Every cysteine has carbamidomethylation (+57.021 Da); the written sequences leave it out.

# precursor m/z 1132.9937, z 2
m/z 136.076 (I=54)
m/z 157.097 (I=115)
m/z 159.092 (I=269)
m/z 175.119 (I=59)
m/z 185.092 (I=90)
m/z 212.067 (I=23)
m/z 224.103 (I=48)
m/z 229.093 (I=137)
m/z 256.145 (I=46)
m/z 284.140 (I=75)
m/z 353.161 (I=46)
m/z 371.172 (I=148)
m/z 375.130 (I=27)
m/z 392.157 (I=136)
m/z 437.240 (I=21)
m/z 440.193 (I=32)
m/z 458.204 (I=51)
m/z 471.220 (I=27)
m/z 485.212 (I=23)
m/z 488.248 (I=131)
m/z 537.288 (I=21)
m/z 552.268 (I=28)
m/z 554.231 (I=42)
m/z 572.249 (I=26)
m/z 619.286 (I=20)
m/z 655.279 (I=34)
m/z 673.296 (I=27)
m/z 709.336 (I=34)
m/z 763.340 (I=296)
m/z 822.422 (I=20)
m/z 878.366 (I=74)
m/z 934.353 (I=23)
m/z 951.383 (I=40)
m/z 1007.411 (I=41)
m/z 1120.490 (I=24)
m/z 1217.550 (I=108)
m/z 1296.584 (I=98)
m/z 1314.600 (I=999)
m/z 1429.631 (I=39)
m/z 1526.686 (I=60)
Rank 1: SPWSNTYDPPLEDGSMPSER (very high)
Formula: C97H141N25O36S; Calculated mass: 2263.9692 Da; Mass error: +1.6 ppm; Share of listed intensity explained: 86%; Neutral mass: 2263.973 Da
Matched peaks: 136.076 [immonium Y] | 157.097 [a2] | 159.092 [immonium W] | 175.119 [y1] | 185.092 [b2] | 256.145 [int PW-CO] | 284.140 [int PW] | 353.161 [b3-H2O] | 371.172 [b3] | 437.240 [int PPLE] | 440.193 [b4-H2O] | 458.204 [b4] | 471.220 [y4-NH3] | 485.212 [int PWSN] | 488.248 [y4] | 552.268 [int PPLED] | 554.231 [b5-H2O] | 572.249 [b5] | 619.286 [y5] | 655.279 [b6-H2O] | 673.296 [b6] | 763.340 [y7] | 878.366 [y8] | 934.353 [b8-NH3] | 951.383 [b8] | 1007.411 [y9] | 1120.490 [y10] | 1217.550 [y11] | 1296.584 [y12-H2O] | 1314.600 [y12] | 1429.631 [y13]

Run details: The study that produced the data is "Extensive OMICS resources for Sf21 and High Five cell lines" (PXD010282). The study's record names Spodoptera frugiperda and Trichoplusia ni. The sample: strain: Sf21; material: cells; extract: tryptic peptides, high pH reversed-phase prefractionated; method: MaxQuant Andromeda peak list, HCD FTMS. Digested with trypsin. The peak lists were processed by MaxQuant, which moves fragments of known charge to their 1+ m/z.